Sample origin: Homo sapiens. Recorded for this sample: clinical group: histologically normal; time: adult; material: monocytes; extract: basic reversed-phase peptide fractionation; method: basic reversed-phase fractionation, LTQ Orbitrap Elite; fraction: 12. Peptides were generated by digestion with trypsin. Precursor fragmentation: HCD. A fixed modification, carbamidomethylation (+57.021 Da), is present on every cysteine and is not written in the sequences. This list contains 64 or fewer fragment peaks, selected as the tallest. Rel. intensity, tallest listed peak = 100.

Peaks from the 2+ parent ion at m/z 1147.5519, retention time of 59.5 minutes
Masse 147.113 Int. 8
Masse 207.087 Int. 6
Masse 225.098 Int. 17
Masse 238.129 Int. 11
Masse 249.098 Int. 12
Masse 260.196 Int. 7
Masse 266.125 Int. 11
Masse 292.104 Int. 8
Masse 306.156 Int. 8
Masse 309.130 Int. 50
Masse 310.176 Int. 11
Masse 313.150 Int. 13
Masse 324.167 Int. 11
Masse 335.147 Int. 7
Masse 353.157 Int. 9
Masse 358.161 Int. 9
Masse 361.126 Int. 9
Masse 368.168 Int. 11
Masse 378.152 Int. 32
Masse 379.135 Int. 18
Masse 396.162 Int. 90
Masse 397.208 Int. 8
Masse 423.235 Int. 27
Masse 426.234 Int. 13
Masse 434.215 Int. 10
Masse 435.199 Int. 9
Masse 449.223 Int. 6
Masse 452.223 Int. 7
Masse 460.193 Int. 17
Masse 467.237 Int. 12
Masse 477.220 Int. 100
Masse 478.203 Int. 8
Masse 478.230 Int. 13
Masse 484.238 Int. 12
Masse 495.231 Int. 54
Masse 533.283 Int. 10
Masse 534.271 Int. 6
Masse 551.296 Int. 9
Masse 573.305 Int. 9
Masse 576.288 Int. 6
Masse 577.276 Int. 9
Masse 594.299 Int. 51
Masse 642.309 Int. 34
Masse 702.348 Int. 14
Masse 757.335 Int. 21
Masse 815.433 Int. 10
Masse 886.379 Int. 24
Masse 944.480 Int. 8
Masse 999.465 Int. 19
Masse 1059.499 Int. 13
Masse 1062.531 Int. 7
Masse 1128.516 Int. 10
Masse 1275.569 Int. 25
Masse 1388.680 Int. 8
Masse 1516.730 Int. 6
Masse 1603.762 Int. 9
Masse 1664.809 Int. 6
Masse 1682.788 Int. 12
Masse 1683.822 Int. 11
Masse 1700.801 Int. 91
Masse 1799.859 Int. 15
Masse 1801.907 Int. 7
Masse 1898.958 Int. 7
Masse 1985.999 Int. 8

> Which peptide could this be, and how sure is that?
(+43.01)-QHSVVPSQIFELEDGTSSYK
Chance of being right: 0.99

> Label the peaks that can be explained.
b4-H2O 477.220 | y15 1700.801 | b3 396.162 | b4 495.231 | b5 594.299 | b2 309.130 | y6 642.309 | b3-H2O 378.152 | internal HSVV 423.235 | y11 1275.569 | y8 886.379 | y7 757.335 | y9 999.465 | b3-NH3 379.135 | internal HS 225.098 | y16 1799.859 | internal PSQIFE 702.348 | internal PSQI 426.234 | internal PSQ 313.150 | y15-H2O 1682.788 | y4 484.238 | a4 467.237 | internal HSV 324.167 | a3 368.168 | y2 310.176 | y14 1603.762 | b5-NH3 577.276 | internal PSQIF 573.305 | internal LED 358.161 | internal HSV-H2O 306.156 | b4-NH3 478.203 | y1 147.113 | y3 397.208 | b2-NH3 292.104 | internal HS-H2O 207.087 | b5-H2O 576.288

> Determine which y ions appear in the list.
y1, y2, y3, y4, y6, y7, y8, y9, y11, y14, y15 and y16.

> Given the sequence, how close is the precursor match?
Error +1.3 ppm vs. calculated m/z 1147.5504.

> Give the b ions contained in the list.
b2, b3, b4 and b5.